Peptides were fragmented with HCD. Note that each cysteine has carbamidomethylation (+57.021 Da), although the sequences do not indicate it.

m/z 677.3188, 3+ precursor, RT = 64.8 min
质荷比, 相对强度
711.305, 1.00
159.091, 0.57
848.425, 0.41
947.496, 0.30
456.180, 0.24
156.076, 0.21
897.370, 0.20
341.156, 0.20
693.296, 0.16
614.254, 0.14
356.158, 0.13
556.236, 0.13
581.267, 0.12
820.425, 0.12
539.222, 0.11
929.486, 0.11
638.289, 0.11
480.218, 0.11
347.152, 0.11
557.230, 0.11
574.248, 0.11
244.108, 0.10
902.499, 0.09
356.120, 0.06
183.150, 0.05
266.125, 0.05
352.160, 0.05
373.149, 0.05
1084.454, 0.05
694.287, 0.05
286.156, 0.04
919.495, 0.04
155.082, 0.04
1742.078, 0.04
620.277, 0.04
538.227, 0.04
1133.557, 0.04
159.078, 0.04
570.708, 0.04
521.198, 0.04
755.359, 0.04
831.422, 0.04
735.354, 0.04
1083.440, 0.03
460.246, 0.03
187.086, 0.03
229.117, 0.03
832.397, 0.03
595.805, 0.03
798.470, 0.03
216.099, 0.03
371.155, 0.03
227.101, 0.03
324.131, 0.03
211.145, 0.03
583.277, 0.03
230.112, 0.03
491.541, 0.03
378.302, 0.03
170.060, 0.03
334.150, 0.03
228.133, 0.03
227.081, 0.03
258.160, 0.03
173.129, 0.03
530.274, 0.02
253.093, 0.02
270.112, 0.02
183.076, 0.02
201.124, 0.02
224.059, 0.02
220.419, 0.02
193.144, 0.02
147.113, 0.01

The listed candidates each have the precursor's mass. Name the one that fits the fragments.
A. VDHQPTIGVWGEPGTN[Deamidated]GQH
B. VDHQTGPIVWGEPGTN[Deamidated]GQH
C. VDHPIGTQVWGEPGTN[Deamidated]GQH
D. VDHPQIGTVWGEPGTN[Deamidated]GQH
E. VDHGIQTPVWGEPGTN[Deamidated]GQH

B, which is VDHQTGPIVWGEPGTN[Deamidated]GQH. Matched b and y ions stand at 16 for A, 18 for B, 14 for C, 14 for D and 14 for E.

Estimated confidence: secure, 99%
Assignments:
156.076 → y1
341.156 → y3
456.180 → y4
557.230 → y5
614.254 → y6
711.305 → y7
356.158 → y7++
897.370 → y9
1083.440 → y10
352.160 → b3
480.218 → b4
581.267 → b5
638.289 → b6
735.354 → b7
848.425 → b8
947.496 → b9
1133.557 → b10
595.805 → b11++
266.125 → y2-H2O
324.131 → y3-NH3
539.222 → y5-H2O
270.112 → y5-H2O++
693.296 → y7-H2O
694.287 → y7-NH3
347.152 → y7-H2O++
334.150 → b3-H2O
620.277 → b6-H2O
929.486 → b9-H2O
820.425 → a8
919.495 → a9
155.082 → int. GP
159.078 → int. TG
183.150 → int. PI-CO
211.145 → int. PI
227.101 → int. EP
230.112 → int. QT
244.108 → int. WG
253.093 → int. DH
258.160 → int. VW-CO
286.156 → int. VW
371.155 → int. PGTN[Deamidated]
373.149 → int. WGE
556.236 → int. PGTN[Deamidated]GQ
159.091 → immonium W